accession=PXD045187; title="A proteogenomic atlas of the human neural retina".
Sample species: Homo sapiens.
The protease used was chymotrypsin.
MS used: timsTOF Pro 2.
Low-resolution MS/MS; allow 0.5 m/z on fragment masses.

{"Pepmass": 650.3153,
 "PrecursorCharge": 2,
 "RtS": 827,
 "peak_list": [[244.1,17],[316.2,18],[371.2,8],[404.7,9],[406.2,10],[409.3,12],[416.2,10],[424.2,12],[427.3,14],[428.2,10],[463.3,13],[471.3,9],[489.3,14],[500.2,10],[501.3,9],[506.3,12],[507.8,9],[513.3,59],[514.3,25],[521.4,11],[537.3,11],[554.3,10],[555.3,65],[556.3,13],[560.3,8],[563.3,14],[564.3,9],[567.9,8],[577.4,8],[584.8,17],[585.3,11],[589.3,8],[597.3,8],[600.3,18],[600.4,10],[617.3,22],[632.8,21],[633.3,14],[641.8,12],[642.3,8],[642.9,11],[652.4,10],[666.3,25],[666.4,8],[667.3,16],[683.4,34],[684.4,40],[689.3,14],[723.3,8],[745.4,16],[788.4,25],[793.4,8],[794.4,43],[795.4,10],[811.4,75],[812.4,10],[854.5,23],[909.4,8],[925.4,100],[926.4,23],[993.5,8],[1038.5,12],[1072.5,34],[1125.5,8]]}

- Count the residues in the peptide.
  Its length is 13 residues.

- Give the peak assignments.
  427.3 -> y4; 555.3 -> y6 +GA; 683.4 -> y7 +Q; 811.4 -> y8 +Q; 406.2 -> y8 2+; 925.4 -> y9 +N; 463.3 -> y9 2+; 1038.5 -> y10 +L; 1125.5 -> y11 +S; 563.3 -> y11 2+; 489.3 -> b5; 617.3 -> b6 +Q; 745.4 -> b7 +Q; 409.3 -> y4-H2O; 537.3 -> y6-H2O; 666.3 -> y7-NH3; 793.4 -> y8-H2O; 794.4 -> y8-NH3; 244.1 -> b3-H2O; 471.3 -> b5-H2O; 600.3 -> b6-NH3; 589.3 -> a6; 556.3 -> y6 isotope; 795.4 -> y8-NH3 isotope; 812.4 -> y8 isotope; 926.4 -> y9 isotope

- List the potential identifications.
  1) SSSLNQQGAHSAL - 99%